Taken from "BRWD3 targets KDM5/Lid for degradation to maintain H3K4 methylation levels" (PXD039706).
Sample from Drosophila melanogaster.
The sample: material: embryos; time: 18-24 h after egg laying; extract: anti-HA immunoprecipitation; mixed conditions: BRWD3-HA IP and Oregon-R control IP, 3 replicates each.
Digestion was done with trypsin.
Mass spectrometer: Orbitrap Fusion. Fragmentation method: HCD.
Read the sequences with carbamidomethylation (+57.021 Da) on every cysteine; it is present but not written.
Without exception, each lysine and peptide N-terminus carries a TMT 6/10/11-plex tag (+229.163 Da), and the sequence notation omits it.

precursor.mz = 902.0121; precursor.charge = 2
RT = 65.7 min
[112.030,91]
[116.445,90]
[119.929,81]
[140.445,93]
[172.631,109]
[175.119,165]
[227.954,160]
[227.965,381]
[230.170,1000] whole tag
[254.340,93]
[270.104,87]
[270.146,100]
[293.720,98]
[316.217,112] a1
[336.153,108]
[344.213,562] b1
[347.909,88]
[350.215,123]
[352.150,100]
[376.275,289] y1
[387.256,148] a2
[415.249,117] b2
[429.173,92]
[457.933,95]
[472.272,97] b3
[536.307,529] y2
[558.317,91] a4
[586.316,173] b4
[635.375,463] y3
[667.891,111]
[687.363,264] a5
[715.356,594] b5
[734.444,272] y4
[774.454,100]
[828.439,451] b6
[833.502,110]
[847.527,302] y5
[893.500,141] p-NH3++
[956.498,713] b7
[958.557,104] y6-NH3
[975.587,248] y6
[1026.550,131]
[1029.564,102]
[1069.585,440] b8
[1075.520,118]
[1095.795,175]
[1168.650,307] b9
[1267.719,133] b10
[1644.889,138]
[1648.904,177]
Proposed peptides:
1. NAGNEIQLVVCK (confidence 0.99)
Chemical formula: C72[13C]8H137N19[15N]2O23S | Theoretical neutral mass: 1802.0126 Da | Matched intensity: 69% | Bonds covered: 11 of 11 | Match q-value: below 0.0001 | Observed mass: 1802.010 Da | Stretches of unproven order: none